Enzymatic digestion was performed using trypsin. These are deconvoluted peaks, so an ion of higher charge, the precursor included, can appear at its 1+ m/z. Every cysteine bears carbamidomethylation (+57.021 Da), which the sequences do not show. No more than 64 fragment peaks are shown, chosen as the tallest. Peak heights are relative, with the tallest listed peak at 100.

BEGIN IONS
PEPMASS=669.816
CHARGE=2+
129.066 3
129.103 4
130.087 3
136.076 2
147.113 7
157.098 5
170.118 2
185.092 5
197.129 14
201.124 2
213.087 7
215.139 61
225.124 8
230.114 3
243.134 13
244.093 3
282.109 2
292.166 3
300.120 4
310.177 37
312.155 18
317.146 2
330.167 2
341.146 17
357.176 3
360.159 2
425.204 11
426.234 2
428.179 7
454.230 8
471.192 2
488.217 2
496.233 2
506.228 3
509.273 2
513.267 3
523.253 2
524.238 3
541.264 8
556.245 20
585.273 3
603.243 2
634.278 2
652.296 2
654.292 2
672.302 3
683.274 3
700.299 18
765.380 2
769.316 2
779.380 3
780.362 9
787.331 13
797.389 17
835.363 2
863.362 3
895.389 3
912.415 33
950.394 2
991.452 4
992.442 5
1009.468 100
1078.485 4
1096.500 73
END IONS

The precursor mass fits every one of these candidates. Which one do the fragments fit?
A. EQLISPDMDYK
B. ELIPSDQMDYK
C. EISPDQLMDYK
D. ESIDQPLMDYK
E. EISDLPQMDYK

Selected: C, EISPDQLMDYK. In terms of matched b and y ions, the counts are 6 for A, 6 for B, 10 for C, 6 for D and 8 for E.

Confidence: 99%
Peaks accounted for: y1 = 147.11; y2 = 310.18; y3 = 425.20; y4 = 556.25; y6 = 797.39; y7 = 912.42; y8 = 1009.47; y9 = 1096.50; b2 = 243.13; b3 = 330.17; y1-H2O = 129.10; y1-NH3 = 130.09; y2-H2O = 292.17; y6-H2O = 779.38; y6-NH3 = 780.36; y7-NH3 = 895.39; y8-H2O = 991.45; y8-NH3 = 992.44; y8-H2O++ = 496.23; y9-H2O = 1078.49; b2-H2O = 225.12; b3-H2O = 312.16; b5-H2O = 524.24; b6-H2O = 652.30; b7-H2O = 765.38; a2 = 215.14; int SP-CO = 157.10; int SP = 185.09; int IS = 201.12; int PD = 213.09; int DQ = 244.09; int SPD-H2O = 282.11; int SPD = 300.12; int PDQ = 341.15; int DQL = 357.18; int LMD = 360.16; int SPDQ = 428.18; int PDQL = 454.23; int DQLM = 488.22; int PDQLM = 585.27; int PDQLMD = 700.30; imm. Y = 136.08